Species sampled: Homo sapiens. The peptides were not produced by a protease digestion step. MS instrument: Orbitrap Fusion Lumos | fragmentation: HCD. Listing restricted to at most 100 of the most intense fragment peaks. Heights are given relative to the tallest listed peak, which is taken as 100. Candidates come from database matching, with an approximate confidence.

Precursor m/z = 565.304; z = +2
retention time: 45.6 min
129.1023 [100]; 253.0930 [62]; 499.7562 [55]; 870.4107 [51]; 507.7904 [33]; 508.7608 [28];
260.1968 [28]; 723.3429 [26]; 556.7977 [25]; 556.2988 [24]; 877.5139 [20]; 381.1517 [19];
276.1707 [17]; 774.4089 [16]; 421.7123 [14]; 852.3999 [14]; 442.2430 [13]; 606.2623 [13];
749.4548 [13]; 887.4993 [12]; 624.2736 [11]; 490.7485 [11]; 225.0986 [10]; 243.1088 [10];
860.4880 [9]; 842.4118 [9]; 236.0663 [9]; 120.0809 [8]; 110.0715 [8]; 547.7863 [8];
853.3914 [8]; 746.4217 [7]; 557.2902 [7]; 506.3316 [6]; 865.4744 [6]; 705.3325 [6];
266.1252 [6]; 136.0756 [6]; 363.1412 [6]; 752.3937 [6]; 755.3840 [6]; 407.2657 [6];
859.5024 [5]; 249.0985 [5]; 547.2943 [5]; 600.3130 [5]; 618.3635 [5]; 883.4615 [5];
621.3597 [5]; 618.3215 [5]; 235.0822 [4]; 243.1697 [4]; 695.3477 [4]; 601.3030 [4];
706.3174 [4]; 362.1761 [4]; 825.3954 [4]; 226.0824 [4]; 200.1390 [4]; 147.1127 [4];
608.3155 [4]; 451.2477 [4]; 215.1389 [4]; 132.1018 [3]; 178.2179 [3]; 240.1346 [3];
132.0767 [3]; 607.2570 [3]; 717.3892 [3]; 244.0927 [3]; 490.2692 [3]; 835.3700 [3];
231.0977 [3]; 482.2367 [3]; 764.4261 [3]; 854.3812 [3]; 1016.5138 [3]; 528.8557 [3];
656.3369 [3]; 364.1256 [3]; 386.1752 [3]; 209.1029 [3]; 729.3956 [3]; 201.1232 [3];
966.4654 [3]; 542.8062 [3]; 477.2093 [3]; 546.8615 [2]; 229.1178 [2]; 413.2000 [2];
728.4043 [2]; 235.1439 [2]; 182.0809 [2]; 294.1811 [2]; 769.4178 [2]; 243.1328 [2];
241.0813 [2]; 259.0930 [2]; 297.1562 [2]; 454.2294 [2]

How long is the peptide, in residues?
9 residues long.

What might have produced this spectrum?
{"DHQKDVFKI": "secure"}

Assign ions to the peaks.
253.09	b(2)
499.76	b(8)(2+)
870.41	b(7)
507.79	y(8)(2+)
260.20	y(2)
723.34	b(6)
556.80	p-18(2+) isotope
556.30	p-18(2+)
877.51	y(7)
381.15	b(3)
276.17	internal-FK
852.40	b(7)-18
606.26	b(5)-18
749.45	y(6)
624.27	b(5)
490.75	b(8)-18(2+)
225.10	a(2)
860.49	y(7)-17
842.41	a(7)
120.08	immonium F
110.07	immonium H
853.39	b(7)-17
506.33	y(4)
705.33	b(6)-18
266.13	internal-HQ
363.14	b(3)-18
407.27	y(3)
859.50	y(7)-18
621.36	y(5)
235.08	b(2)-18
243.17	y(2)-17
695.35	a(6)
706.32	b(6)-17
362.18	b(6)(2+)
132.10	y(1)
490.27	internal-KDVF
364.13	b(3)-17

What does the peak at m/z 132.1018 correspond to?
m/z 132.1018 corresponds to y(1), i.e. the last residue (I), charge 1+.